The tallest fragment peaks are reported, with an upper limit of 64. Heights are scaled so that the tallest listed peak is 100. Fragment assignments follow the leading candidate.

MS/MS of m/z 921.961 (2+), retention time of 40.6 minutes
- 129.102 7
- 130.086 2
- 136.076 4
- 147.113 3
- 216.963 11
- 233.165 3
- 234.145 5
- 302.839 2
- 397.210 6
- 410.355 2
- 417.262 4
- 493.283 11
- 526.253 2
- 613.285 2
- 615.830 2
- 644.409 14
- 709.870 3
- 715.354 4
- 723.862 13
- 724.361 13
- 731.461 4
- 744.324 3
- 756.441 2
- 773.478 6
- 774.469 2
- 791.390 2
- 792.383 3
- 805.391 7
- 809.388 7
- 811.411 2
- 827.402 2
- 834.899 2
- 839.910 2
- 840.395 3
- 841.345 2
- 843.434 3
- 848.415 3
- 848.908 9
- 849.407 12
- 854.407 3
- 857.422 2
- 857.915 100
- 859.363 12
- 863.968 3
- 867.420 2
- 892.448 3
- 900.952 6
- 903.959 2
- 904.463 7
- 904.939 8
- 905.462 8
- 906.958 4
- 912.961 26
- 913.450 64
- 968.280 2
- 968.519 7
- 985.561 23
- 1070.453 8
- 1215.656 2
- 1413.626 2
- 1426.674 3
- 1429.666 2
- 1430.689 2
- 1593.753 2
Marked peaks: [(147.113, "y1 +K"), (234.145, "y2 +S"), (397.210, "y3 +Y"), (526.253, "y4 +E"), (613.285, "y5 +S"), (744.324, "y6 +M"), (1070.453, "y9 +PDN"), (1426.674, "y12 +SIR"), (417.262, "b3 +FLR"), (773.478, "b6 +SIR"), (985.561, "b8 +PD"), (493.283, "b8++"), (615.830, "b10++ +NM"), (723.862, "b12++ +SE"), (805.391, "b13++ +Y"), (848.908, "b14++ +S"), (129.102, "y1-H2O"), (130.086, "y1-NH3"), (841.345, "y7-NH3"), (756.441, "b6-NH3"), (968.519, "b8-NH3"), (715.354, "b12-NH3++"), (839.910, "b14-H2O++"), (840.395, "b14-NH3++"), (233.165, "a2"), (912.961, "parent-H2O++"), (913.450, "parent-NH3++"), (136.076, "immonium Y"), (724.361, "b12++ isotope"), (849.407, "b14++ isotope")]
Proposed peptide: FLRSIRPDNMSEYSK (0.99)
Formula: C80H127N23O25S; Monoisotopic mass: 1841.9094 Da; Bonds covered: 9 of 14; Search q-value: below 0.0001; Neutral mass: 1841.907 Da; Stretches of unproven order: F1-R3, S4-R6, P7-D8

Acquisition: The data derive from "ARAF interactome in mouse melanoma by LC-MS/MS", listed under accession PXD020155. Taxonomy: Mus musculus. Conditions of this sample: strain: NRAS-mutated mouse melanoma cells; material: cultured melanoma cells; medium: HAM F-12 with 10% fetal bovine serum; extract: anti-ARAF immunoprecipitation, on-bead tryptic digest. Proteins were proteolysed with trypsin. The spectra come from Q Exactive HF-X, and fragmentation was by HCD.